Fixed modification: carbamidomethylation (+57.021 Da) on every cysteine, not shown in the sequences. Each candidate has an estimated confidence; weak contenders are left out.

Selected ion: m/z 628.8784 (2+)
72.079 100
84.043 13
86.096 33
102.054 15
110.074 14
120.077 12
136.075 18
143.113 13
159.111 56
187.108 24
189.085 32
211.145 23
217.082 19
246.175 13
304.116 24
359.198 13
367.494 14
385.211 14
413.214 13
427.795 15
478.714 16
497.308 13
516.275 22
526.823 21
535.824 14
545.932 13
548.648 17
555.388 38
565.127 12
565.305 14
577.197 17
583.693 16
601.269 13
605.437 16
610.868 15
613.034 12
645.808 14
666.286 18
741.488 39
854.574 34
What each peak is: 72.079 imm(V) | 86.096 imm(L/I) | 159.111 a2 | 187.108 b2 | 211.145 int(PI) | 217.082 int(SE) | 304.116 int(SSE) | 427.795 y8++ | 516.275 b5 | 526.823 y10-H2O++ | 535.824 y10++ | 555.388 y5 | 741.488 y7 | 854.574 y8
Candidate sequences:
1. VSSELSVPIVVK, probability 90%
Mods: none | Calculated monoisotopic mass: 1255.7388 Da | Share of listed intensity explained: 54% | From protein: Isopentenyl-diphosphate delta-isomerase (idiB_1, I3R9V0) | Precursor neutral mass: 1255.742 Da | Order not fixed by the main ion series: V1-S2, S3-E4, S6-V7, P8-K12

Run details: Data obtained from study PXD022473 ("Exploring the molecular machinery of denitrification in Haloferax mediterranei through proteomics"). The sample was taken from Haloferax mediterranei ATCC 33500. Conditions of this sample: strain: R-4 (ATCC 33500); material: membrane fraction (detergent micelles); genotype: wild type; treatment: anaerobic with 50 mM nitrate (denitrifying); time: 6 days anaerobic incubation; medium: 20% salt water with 0.5% yeast extract; extract: Triton X-100 solubilised membrane proteins; method: reversed-phase peptide LC, positive ESI QTOF, Auto MS/MS. The protease here was trypsin. The method of fragmentation was CID.